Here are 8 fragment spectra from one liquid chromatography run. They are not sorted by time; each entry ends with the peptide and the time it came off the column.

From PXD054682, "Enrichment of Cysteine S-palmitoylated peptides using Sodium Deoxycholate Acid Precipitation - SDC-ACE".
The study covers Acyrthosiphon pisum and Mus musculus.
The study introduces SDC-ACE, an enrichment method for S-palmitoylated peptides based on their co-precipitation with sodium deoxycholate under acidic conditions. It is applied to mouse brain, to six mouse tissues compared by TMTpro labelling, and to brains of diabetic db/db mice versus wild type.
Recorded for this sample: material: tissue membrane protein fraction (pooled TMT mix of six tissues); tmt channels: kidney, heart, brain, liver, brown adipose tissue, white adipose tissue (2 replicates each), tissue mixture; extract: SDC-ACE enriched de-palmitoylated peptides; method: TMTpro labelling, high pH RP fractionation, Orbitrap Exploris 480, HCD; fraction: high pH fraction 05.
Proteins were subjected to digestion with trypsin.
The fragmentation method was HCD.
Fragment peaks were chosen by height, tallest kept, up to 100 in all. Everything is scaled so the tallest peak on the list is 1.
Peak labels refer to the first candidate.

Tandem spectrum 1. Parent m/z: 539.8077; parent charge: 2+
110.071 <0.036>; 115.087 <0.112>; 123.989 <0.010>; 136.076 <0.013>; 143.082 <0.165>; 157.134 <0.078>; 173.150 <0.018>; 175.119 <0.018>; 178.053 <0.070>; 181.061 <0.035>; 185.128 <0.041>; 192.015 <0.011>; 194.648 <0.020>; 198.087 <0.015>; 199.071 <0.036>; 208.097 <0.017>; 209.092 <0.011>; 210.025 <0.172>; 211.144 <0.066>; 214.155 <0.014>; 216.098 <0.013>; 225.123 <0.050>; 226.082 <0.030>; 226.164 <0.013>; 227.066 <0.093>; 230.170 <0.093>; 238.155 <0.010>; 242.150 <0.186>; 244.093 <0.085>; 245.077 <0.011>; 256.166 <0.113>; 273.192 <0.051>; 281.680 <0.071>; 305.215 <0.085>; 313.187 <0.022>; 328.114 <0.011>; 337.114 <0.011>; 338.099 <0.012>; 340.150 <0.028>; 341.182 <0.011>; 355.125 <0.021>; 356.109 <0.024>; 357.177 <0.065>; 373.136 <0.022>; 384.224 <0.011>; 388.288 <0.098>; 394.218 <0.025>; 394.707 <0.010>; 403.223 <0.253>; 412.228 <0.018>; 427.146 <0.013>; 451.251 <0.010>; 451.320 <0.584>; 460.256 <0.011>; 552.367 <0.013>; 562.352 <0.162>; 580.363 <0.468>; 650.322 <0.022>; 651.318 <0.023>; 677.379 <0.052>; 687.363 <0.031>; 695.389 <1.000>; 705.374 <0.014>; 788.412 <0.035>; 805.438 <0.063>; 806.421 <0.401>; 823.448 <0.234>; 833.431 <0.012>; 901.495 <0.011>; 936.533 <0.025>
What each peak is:
* 695.389 = y3
* 451.320 = y1
* 580.363 = y2
* 806.421 = y4-NH3
* 403.223 = y4-H2O^2
* 823.448 = y4
* 242.150 = int. LQ
* 143.082 = b2
* 562.352 = y2-H2O
* 256.166 = b3
* 115.087 = a2
* 227.066 = int. DE-H2O
* 305.215 = tag ion
* 244.093 = int. QD
* 157.134 = int. AL-CO
* 357.177 = int. LQD
* 805.438 = y4-H2O
* 677.379 = y3-H2O
* 185.128 = int. AL
* 936.533 = y5
* 313.187 = int. ALQ
* 373.136 = int. QDE
* 355.125 = int. QDE-H2O
* 412.228 = y4^2
* 214.155 = int. LQ-CO
* 216.098 = int. QD-CO
* 460.256 = y5-NH3^2
* 245.077 = int. DE
* 384.224 = b4
* 238.155 = b3-H2O
Call: AALQDEK[TMTpro], 0.95
tR = 36.8 min

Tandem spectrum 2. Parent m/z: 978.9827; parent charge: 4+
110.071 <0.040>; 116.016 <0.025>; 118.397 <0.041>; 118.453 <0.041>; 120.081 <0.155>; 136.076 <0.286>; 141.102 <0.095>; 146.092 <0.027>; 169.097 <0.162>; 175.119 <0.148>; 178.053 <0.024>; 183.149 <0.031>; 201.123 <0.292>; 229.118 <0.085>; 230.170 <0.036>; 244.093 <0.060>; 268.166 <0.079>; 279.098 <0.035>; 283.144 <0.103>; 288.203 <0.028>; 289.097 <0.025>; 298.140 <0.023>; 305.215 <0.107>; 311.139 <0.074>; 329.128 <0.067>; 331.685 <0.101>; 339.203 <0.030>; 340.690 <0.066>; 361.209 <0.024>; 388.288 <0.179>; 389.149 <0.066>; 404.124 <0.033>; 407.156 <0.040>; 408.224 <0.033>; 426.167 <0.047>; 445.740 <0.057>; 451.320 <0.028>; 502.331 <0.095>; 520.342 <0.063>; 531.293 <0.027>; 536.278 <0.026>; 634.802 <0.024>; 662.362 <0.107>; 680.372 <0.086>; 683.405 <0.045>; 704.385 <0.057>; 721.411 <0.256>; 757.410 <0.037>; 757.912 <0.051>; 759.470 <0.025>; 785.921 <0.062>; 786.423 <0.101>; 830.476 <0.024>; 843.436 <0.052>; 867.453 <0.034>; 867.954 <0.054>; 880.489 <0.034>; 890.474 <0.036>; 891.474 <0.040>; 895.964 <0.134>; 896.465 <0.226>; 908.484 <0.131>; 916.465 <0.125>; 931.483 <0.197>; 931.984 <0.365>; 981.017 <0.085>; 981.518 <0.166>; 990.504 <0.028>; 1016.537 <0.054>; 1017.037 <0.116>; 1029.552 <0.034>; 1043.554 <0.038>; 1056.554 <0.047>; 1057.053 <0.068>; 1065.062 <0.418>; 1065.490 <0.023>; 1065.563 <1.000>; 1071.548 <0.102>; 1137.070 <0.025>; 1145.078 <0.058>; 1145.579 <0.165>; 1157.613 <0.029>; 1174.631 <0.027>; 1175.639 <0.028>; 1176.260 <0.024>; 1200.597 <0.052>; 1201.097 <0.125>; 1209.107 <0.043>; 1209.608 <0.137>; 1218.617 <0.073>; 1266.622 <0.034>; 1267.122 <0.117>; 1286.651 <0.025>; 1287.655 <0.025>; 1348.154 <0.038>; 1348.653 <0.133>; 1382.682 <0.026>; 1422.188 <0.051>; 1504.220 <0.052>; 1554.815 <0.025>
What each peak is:
* 1065.563 = y19^2 13C
* 1065.062 = y19^2
* 931.984 = y16^2 13C
* 201.123 = a2
* 136.076 = immonium Y
* 721.411 = y5
* 896.465 = y15^2 13C
* 931.483 = y16^2
* 981.518 = y17^2 13C
* 120.081 = immonium F
* 175.119 = y1
* 895.964 = y15^2
* 908.484 = b5
* 916.465 = y7-NH3
* 1017.037 = y18^2 13C
* 662.362 = int. C[Carbamidomethyl]SK[TMTpro]-H2O
* 305.215 = tag ion
* 1071.548 = b6
* 786.423 = y13^2 13C
* 680.372 = int. C[Carbamidomethyl]SK[TMTpro]
* 229.118 = b2
* 981.017 = y17^2
* 268.166 = int. PAV
* 1218.617 = b7
* 1057.053 = y19-NH3^2 13C
* 329.128 = int. C[Carbamidomethyl]PA
* 389.149 = b3
* 785.921 = y13^2
* 1145.078 = y20^2
* 704.385 = y5-NH3
* 445.740 = b5-H2O^2
* 867.954 = y14^2 13C
* 1016.537 = y18^2
* 843.436 = int. C[Carbamidomethyl]SK[TMTpro]Y
* 1200.597 = b7-H2O
* 757.912 = y12^2 13C
* 1056.554 = y19-NH3^2
* 426.167 = int. FYD
* 683.405 = int. SK[TMTpro]Y
* 1209.107 = y21^2
* 891.474 = b5-H2O 13C
* 407.156 = int. YDQ
* 1043.554 = a6
* 1348.154 = y23^2
* 757.410 = y12^2
* 890.474 = b5-H2O
* 1266.622 = y22^2
* 867.453 = y14^2
* 880.489 = a5
* 1029.552 = y8-NH3
* 404.124 = int. DQC[Carbamidomethyl]
* 339.203 = int. QLP
* 1157.613 = y9-NH3
* 288.203 = y2
* 1175.639 = y9 13C
* 1174.631 = y9
* 536.278 = b6^2
* 1287.655 = y10-NH3 13C
* 1286.651 = y10-NH3
* 830.476 = int. SK[TMTpro]YF
* 361.209 = y5^2
Call: DIC[Carbamidomethyl]SK[TMTpro]YFYDQC[Carbamidomethyl]PAVAGYGPIEQLPDYNRIR, 0.99
tR = 83.0 min

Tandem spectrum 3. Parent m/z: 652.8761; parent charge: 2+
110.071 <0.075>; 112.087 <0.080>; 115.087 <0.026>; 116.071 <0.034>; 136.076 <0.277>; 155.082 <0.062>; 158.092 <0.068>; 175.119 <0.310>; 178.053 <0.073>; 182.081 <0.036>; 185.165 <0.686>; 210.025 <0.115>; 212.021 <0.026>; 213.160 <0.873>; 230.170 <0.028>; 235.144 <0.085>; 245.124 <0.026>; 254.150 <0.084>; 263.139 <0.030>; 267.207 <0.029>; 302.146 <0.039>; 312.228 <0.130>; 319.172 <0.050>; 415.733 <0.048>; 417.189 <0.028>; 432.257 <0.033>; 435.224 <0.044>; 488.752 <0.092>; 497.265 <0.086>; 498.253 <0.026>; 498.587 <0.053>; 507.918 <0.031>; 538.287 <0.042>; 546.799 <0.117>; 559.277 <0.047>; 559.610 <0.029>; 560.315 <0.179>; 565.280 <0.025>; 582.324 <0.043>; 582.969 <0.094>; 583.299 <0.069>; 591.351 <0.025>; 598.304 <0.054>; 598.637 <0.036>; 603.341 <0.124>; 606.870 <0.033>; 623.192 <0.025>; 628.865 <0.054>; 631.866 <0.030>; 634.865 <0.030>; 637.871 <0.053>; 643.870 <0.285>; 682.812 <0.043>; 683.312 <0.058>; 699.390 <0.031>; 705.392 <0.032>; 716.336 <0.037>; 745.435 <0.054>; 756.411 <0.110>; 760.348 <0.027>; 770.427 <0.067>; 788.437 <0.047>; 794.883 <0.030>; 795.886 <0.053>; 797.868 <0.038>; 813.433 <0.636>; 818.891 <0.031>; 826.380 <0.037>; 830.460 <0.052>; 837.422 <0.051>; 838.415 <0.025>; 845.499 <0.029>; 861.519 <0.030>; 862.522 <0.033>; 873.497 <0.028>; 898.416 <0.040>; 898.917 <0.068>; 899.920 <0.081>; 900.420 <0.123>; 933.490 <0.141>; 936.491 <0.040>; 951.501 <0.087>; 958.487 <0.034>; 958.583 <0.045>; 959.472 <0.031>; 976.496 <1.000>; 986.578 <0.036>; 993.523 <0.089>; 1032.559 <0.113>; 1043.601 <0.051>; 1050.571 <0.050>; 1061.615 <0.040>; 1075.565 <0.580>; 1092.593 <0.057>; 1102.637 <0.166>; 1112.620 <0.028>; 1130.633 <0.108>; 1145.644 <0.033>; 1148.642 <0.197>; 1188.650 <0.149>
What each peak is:
* 976.496 = y10-NH3
* 213.160 = b2
* 185.165 = a2
* 813.433 = y9-NH3
* 1075.565 = y11-NH3
* 175.119 = y1
* 643.870 = prec-H2O^2
* 136.076 = immonium Y
* 560.315 = y6
* 1102.637 = a12
* 1188.650 = y12-NH3
* 312.228 = b3
* 603.341 = y12^2
* 546.799 = y11^2
* 756.411 = y8-NH3
* 1130.633 = b12
* 488.752 = y10-NH3^2
* 993.523 = y10
* 497.265 = y10^2
* 235.144 = int. VY-CO
* 112.087 = immonium R-NH3
* 158.092 = y1-NH3
* 1092.593 = y11
* 745.435 = b7
* 830.460 = y9
* 1043.601 = b11
* 319.172 = y3
* 415.733 = y9^2
* 958.583 = a10
* 538.287 = y11-NH3^2
* 302.146 = y3-NH3
* 986.578 = b10
* 432.257 = y4
* 699.390 = y7-NH3
* 263.139 = int. VY
* 845.499 = a9
* 873.497 = b9
* 1112.620 = b12-H2O
* 245.124 = y2-NH3
Call: VLVYGGRGALGSR, 0.99
tR = 44.3 min

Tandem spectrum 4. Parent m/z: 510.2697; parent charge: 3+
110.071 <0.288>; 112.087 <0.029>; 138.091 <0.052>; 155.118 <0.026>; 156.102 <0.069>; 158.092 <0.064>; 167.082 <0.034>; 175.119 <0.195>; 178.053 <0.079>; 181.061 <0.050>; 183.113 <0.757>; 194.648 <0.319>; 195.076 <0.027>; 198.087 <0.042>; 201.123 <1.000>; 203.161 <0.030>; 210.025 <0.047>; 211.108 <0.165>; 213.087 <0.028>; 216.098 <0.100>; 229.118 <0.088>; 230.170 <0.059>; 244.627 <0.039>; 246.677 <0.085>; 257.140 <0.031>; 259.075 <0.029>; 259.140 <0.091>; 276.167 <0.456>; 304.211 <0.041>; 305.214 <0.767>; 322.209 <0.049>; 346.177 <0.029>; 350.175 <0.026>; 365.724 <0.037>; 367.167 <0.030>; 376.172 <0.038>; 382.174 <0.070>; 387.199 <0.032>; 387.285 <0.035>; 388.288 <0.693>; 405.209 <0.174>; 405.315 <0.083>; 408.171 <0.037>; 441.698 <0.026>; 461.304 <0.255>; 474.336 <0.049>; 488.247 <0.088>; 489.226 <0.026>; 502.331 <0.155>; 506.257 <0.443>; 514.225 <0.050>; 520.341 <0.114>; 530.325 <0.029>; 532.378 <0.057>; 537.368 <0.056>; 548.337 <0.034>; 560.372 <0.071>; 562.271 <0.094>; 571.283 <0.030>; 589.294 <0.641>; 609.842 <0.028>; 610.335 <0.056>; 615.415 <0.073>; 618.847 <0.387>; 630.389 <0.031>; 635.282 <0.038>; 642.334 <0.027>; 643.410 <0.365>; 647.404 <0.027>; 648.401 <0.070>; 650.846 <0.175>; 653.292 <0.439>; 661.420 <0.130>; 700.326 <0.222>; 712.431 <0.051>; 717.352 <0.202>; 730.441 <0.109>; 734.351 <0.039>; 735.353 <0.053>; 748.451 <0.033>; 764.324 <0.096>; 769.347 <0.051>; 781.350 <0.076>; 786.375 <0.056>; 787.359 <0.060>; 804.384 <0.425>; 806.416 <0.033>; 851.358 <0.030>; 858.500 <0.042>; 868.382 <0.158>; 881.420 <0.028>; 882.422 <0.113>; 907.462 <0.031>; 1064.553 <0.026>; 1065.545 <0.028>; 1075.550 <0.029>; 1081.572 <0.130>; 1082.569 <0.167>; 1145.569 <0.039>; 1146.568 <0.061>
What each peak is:
* 201.123 = a2
* 305.214 = tag ion
* 589.294 = y5-CH4SO
* 276.167 = y2
* 506.257 = y4
* 653.292 = y5
* 804.384 = y7-CH4SO
* 618.847 = y8-CH4SO^2
* 643.410 = b3-H2O
* 717.352 = y6-CH4SO
* 175.119 = y1
* 650.846 = y8^2
* 405.209 = y3
* 211.108 = b2-H2O
* 868.382 = y7
* 661.420 = b3
* 730.441 = b4-H2O
* 764.324 = y6-NH3
* 259.140 = y2-NH3
* 488.247 = y4-H2O
* 229.118 = b2
* 781.350 = y6
* 382.174 = y6-H2O^2
* 648.401 = int. K[TMTpro]SQ
* 158.092 = y1-NH3
* 322.209 = b3-H2O^2
* 858.500 = b5-H2O
* 244.627 = y4-H2O^2
* 635.282 = y5-H2O
* 365.724 = b4-H2O^2
* 748.451 = b4
* 387.199 = y3-H2O
* 630.389 = int. K[TMTpro]SQ-H2O
* 851.358 = y7-NH3
* 112.087 = immonium R-NH3
* 642.334 = y8-NH3^2
* 489.226 = y4-NH3
Call: EVK[TMTpro]SQM[Oxidation]TETR, 0.99
tR = 23.5 min

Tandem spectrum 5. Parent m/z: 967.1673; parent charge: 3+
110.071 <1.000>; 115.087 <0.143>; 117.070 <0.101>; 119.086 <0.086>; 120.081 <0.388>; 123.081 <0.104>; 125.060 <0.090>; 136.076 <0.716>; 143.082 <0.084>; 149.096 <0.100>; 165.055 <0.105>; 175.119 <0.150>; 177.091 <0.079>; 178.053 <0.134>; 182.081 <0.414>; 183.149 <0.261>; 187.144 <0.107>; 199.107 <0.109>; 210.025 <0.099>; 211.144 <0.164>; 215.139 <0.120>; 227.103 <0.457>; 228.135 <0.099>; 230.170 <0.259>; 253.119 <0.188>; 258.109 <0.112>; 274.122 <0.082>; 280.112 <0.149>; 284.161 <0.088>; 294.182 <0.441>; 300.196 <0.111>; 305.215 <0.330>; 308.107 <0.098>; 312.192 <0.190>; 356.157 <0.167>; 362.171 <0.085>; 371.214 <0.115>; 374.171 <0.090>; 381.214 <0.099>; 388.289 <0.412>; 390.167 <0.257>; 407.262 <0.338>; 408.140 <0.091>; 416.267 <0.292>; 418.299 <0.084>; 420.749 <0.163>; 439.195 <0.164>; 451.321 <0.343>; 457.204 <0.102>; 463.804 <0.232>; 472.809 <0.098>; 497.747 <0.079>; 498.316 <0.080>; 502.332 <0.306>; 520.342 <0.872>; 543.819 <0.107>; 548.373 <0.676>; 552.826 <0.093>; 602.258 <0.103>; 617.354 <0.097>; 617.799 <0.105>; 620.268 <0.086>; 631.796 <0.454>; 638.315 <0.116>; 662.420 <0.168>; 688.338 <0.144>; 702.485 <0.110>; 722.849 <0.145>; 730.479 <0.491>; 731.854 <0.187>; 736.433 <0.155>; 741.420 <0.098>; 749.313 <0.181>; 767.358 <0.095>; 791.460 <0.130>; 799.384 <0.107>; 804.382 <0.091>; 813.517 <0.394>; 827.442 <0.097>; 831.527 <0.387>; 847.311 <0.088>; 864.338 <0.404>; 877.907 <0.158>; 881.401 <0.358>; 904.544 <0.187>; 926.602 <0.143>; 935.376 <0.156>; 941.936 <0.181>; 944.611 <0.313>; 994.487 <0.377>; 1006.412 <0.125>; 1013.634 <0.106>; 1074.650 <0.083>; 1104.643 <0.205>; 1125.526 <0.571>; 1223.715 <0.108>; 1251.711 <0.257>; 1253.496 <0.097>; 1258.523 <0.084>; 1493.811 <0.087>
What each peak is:
* 110.071 = immonium H
* 136.076 = immonium Y
* 548.373 = y2
* 1125.526 = b7
* 631.796 = b8^2
* 994.487 = b6
* 881.401 = b5
* 451.321 = y1
* 305.215 = tag ion
* 731.854 = b10^2
* 904.544 = y5
* 941.936 = b14^2
* 662.420 = y3
* 877.907 = b12^2
* 722.849 = b10-H2O^2
* 688.338 = b9^2
* 791.460 = y4
* 638.315 = b3
* 258.109 = int. EAG
* 767.358 = b4
* 804.382 = b11-H2O^2
* 1074.650 = y7
Call: [TMTpro]-SMDENLMHISYEAGILENPK[TMTpro], 0.99
tR = 85.3 min

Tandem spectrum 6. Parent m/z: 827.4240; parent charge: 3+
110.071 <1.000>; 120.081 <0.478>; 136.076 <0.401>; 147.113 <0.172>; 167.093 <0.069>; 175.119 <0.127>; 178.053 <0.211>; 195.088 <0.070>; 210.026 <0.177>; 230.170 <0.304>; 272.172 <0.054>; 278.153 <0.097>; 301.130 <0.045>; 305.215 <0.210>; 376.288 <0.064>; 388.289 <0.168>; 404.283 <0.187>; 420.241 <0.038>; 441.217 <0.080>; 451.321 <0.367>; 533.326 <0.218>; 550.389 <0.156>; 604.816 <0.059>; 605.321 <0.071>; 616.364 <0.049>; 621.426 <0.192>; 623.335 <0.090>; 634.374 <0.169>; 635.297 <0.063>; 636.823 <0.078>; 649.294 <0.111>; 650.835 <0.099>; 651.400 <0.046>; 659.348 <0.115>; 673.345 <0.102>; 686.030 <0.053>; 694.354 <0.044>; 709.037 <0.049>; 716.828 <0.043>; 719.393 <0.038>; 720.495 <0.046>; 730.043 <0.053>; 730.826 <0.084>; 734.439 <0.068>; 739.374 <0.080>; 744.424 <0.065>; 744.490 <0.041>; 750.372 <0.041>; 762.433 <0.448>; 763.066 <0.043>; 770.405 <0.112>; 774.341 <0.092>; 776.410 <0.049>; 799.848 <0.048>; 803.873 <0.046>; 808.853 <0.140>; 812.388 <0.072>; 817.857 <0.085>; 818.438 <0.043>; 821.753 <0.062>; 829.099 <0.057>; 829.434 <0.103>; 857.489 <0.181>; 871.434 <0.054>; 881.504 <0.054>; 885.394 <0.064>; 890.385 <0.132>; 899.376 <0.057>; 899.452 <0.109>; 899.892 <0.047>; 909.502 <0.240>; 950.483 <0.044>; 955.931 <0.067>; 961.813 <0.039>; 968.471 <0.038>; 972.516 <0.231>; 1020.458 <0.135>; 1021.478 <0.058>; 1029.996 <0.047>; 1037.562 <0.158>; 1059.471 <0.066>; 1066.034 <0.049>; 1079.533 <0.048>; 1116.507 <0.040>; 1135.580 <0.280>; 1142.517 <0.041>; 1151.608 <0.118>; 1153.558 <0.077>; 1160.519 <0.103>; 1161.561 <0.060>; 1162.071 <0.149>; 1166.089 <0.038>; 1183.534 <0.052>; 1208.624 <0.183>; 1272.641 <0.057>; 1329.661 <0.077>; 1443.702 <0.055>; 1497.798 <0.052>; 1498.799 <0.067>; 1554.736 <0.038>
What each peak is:
* 110.071 = immonium H
* 120.081 = immonium F
* 762.433 = b4
* 136.076 = immonium Y
* 1135.580 = y6
* 909.502 = b5
* 972.516 = y5
* 533.326 = b2
* 305.215 = tag ion
* 404.283 = b1
* 1208.624 = b8
* 857.489 = y4
* 634.374 = b3
* 1037.562 = b6
* 1151.608 = b7
* 673.345 = b9^2
* 636.823 = y7^2
* 1329.661 = y8
* 812.388 = b11^2
* 195.088 = int. GH
* 167.093 = int. GH-CO
* 734.439 = a4
* 744.424 = b4-H2O
* 376.288 = a1
* 821.753 = prec-NH3^3
* 1272.641 = y7
* 1443.702 = y9
* 881.504 = a5
* 871.434 = int. YDK[TMTpro]C[Carbamidomethyl]
* 616.364 = b3-H2O
* 1029.996 = y14-H2O^2
* 803.873 = b11-NH3^2
* 301.130 = int. HY
* 1554.736 = y10-NH3
Call: [TMTpro]-VETQFQNGHYDK[TMTpro]C[Carbamidomethyl]VF, 0.99
tR = 69.2 min

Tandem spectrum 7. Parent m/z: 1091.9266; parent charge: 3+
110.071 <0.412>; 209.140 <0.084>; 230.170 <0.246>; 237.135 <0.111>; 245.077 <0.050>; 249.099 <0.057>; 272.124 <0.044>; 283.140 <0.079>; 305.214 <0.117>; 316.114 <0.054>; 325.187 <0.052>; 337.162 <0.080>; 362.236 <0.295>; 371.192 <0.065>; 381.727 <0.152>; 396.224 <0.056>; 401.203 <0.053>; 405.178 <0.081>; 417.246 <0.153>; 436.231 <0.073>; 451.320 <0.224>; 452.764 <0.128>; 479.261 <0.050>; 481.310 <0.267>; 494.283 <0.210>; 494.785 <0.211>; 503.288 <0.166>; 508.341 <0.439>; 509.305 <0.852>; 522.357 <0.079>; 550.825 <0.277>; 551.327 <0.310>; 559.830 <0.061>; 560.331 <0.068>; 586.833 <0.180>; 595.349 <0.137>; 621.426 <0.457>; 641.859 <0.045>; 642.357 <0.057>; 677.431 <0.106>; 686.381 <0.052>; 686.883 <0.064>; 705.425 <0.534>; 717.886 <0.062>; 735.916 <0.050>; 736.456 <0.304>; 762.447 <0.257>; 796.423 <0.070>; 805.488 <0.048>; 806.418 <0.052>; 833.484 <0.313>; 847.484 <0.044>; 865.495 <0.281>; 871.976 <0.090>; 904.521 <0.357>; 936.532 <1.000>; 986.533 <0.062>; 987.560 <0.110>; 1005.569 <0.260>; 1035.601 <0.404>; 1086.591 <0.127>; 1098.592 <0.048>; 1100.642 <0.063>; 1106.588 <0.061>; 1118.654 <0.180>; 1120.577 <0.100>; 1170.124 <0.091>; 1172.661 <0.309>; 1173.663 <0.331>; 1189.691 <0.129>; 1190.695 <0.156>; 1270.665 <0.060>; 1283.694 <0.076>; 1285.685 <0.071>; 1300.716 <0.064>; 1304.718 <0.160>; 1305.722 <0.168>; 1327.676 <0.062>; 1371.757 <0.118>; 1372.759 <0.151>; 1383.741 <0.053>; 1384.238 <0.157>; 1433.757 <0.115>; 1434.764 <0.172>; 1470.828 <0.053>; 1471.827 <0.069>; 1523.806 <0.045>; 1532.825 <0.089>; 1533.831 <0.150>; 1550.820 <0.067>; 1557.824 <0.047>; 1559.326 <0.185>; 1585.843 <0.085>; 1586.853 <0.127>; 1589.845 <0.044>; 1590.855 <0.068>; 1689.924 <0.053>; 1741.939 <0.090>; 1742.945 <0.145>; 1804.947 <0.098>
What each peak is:
* 936.532 = y6
* 509.305 = b2
* 705.425 = b4
* 621.426 = y3
* 508.341 = y2
* 110.071 = immonium H
* 1035.601 = y7
* 904.521 = b7
* 1173.663 = y8 13C
* 833.484 = b6
* 1172.661 = y8
* 736.456 = y4
* 362.236 = b1
* 865.495 = y5
* 481.310 = a2
* 1005.569 = b8
* 762.447 = b5
* 451.320 = y1
* 586.833 = y8^2
* 1118.654 = b9
* 1434.764 = b12 13C
* 1305.722 = b11 13C
* 1304.718 = b11
* 1190.695 = b10 13C
* 1372.759 = y10 13C
* 1533.831 = b13 13C
* 1742.945 = y14 13C
* 1189.691 = b10
* 1586.853 = y12 13C
* 1371.757 = y10
* 305.214 = tag ion
* 1433.757 = b12
* 237.135 = int. HV
* 987.560 = b8-H2O
* 677.431 = a4
* 1741.939 = y14
* 1532.825 = b13
* 1585.843 = y12
* 209.140 = int. HV-CO
* 337.162 = int. AQH
* 1283.694 = y9-NH3
* 436.231 = int. VAQH
* 1471.827 = y11 13C
* 1590.855 = b14 13C
* 371.192 = int. VGVD
* 686.883 = y10^2 13C
* 1300.716 = y9
* 1100.642 = b9-H2O
* 642.357 = y9-H2O^2 13C
* 396.224 = int. PVGAA
* 316.114 = int. ADE
* 401.203 = int. TLAD
* 1470.828 = y11
* 686.381 = y10^2
* 325.187 = int. PVGA
* 245.077 = int. DE
* 735.916 = y11^2
* 805.488 = a6
* 641.859 = y9-H2O^2
* 1589.845 = b14
* 272.124 = int. GVD
* 847.484 = y5-H2O
Call: [TMTpro]-GFPVGAATLADEVGVDVAQHVAEDLGK[TMTpro], 0.99
tR = 95.7 min

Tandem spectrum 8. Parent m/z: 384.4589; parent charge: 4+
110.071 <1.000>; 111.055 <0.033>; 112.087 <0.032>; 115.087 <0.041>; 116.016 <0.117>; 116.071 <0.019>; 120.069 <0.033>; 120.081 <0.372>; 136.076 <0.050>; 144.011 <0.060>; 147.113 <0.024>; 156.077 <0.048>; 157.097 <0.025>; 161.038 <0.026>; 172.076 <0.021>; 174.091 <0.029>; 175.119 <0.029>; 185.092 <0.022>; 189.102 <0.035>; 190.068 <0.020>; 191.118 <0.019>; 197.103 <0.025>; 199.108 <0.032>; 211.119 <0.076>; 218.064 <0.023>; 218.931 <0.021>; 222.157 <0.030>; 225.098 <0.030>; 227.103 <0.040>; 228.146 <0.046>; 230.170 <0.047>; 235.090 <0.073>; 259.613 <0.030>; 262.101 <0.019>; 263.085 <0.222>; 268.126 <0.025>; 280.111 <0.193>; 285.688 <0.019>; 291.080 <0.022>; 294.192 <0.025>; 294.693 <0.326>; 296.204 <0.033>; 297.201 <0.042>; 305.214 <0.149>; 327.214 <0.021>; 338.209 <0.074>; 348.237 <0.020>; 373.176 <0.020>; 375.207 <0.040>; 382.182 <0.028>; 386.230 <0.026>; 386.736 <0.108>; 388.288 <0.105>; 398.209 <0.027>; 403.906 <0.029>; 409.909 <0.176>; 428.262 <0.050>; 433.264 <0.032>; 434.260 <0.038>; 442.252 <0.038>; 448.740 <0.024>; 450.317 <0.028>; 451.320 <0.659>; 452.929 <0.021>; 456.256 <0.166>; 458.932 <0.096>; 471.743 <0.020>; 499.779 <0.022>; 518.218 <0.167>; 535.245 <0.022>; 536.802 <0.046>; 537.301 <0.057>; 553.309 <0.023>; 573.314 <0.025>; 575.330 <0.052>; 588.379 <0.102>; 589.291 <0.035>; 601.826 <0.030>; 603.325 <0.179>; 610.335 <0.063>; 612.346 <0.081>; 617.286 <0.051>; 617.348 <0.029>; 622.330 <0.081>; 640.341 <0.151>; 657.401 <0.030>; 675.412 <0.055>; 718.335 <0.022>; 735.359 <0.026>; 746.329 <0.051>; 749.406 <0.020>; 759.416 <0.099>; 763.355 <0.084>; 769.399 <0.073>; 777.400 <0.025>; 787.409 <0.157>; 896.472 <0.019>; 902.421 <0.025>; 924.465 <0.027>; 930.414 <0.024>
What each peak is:
* 110.071 = immonium H
* 451.320 = y1
* 120.081 = immonium F
* 294.693 = y2^2
* 280.111 = a2
* 409.909 = y8^3
* 518.218 = b4-NH3
* 456.256 = int. ARVE
* 305.214 = tag ion
* 386.736 = y4^2
* 588.379 = y2
* 458.932 = y9^3
* 763.355 = b6
* 338.209 = y3^2
* 675.412 = y3
* 617.286 = b5-NH3
* 746.329 = b6-NH3
* 228.146 = int. AR
* 227.103 = int. EP
* 442.252 = y5-H2O^2
* 199.108 = int. EP-CO
* 112.087 = immonium R-NH3
* 657.401 = y3-H2O
* 259.613 = b4-NH3^2
* 225.098 = int. SH
* 382.182 = b6^2
* 386.230 = y7^3
* 735.359 = a6
* 157.097 = int. PS-CO
* 197.103 = int. SH-CO
* 268.126 = b4^2
* 930.414 = b8-NH3
* 185.092 = int. PS
* 535.245 = b4
* 327.214 = int. ARV
* 373.176 = b6-H2O^2
Call: C[Carbamidomethyl]FARVEPSHK[TMTpro], 0.99
tR = 36.1 min